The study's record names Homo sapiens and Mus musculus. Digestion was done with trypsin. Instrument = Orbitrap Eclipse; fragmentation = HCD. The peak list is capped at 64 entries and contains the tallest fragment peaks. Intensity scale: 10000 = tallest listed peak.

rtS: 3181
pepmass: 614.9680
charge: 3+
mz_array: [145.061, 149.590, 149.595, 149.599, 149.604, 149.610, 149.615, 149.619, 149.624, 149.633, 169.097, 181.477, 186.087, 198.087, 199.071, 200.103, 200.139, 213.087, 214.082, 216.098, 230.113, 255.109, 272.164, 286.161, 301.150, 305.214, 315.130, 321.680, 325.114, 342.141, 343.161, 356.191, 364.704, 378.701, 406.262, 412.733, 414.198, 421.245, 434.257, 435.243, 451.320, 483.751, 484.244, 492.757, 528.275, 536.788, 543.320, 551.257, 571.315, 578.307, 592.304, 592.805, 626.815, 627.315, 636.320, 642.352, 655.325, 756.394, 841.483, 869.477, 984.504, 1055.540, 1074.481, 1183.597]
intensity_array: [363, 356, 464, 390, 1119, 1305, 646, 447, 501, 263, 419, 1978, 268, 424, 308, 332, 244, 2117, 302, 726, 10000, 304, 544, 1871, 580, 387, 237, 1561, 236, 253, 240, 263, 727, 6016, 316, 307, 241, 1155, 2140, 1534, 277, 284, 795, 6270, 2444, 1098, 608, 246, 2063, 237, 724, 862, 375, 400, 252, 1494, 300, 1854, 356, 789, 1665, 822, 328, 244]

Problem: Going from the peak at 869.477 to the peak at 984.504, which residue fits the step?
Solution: Observed 115.027, residue mass 115.027, matched to aspartate (D).

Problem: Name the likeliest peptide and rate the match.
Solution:
#1 [TMTpro]-EHANIDAQSGSQAPN (0.99)

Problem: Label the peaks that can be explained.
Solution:
ion	m/z
int SG	145.061
int AP	169.097
int AN	186.087
int QS-H2O	198.087
int AQ	200.103
y2-NH3	213.087
int QS	216.098
y2	230.113
b2 2+	286.161
y3	301.150
whole tag	305.214
int DAQ	315.130
b3 2+	321.680
int NID	343.161
b4 2+	378.701
a1	406.262
int ANID	414.198
b1	434.257
b5 2+	435.243
b6-H2O 2+	483.751
b6-NH3 2+	484.244
b6 2+	492.757
b7 2+	528.275
a2	543.320
b2	571.315
b8 2+	592.304
b8 2+ iso1	592.805
b9-H2O 2+	626.815
b9-H2O 2+ iso1	627.315
b3	642.352
b10-H2O 2+	655.325
b4	756.394
a5	841.483
b5	869.477
b6	984.504
b7	1055.540
b8	1183.597

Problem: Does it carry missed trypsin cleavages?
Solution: Count: 0.